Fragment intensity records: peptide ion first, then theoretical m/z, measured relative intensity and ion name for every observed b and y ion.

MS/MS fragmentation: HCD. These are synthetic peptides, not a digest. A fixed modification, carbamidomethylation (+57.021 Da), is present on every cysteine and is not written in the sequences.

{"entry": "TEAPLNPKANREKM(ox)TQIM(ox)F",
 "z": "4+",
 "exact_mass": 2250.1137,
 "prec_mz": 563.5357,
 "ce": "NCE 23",
 "x": [166.09, 231.10, 302.13, 313.12, 542.61, 647.01, 650.67, 674.35, 696.02, 717.36],
 "RelativeIntensity": [4.3, 38.0, 6.5, 4.3, 1.1, 2.2, 29.3, 100.0, 2.2, 8.7],
 "annotation": ["y1", "b2", "b3", "y2", "y13(3+)", "b17(3+)", "y16(3+)", "y17(3+)", "b18(3+)", "y18(3+)"]}

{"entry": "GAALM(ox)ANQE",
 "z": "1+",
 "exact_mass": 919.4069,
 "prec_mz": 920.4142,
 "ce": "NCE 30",
 "x": [200.10, 276.12, 313.19, 390.16, 460.22, 531.26, 608.23, 645.30, 773.36],
 "RelativeIntensity": [82.5, 40.0, 81.2, 53.8, 100.0, 87.5, 40.0, 45.0, 33.7],
 "annotation": ["b3", "y2", "b4", "y3", "b5", "b6", "y5", "b7", "b8"]}

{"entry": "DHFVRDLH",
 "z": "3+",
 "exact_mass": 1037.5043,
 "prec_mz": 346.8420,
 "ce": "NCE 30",
 "x": [156.08, 253.09, 269.16, 270.65, 320.18, 328.17, 384.19, 385.68, 393.72, 400.16, 442.22, 462.25, 540.29, 639.36, 655.33, 786.43],
 "RelativeIntensity": [100.0, 63.0, 26.0, 3.0, 16.0, 37.0, 5.0, 29.0, 78.0, 10.0, 5.0, 6.0, 8.0, 10.0, 3.0, 7.0],
 "annotation": ["y1", "b2", "y2", "y4(2+)", "y5(2+)", "b5(2+)", "y3", "b6(2+)", "y6(2+)", "b3", "b7(2+)", "y7(2+)", "y4", "y5", "b5", "y6"]}